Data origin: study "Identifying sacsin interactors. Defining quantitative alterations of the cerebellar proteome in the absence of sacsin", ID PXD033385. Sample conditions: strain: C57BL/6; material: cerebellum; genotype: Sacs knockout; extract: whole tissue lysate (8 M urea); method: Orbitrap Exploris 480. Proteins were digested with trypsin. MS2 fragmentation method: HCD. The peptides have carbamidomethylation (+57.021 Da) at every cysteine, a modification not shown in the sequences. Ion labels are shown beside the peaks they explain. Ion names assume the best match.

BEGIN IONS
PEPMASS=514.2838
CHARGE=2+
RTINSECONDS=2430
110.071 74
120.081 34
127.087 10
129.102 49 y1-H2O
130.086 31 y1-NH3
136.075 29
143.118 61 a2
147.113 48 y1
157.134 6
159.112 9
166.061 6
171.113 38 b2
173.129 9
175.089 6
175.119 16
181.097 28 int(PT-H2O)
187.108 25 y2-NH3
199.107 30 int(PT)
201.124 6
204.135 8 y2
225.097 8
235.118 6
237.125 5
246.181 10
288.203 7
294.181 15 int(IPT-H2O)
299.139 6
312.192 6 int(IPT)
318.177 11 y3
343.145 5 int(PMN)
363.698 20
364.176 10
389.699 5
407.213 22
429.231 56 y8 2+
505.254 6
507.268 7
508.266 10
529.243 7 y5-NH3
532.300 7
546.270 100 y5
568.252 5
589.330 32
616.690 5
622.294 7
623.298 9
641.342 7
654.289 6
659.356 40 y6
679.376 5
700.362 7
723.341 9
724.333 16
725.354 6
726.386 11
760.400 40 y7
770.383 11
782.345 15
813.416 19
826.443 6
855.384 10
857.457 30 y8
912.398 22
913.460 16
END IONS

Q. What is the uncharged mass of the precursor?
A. Result 1026.553 Da; calc: (m/z − 1.00728) × 2.

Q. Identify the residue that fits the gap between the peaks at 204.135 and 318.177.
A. The match is asparagine (N): gap 114.042, residue mass 114.043.

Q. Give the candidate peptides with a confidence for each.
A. GIPTLPMNGK 99%

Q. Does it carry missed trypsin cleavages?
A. Zero.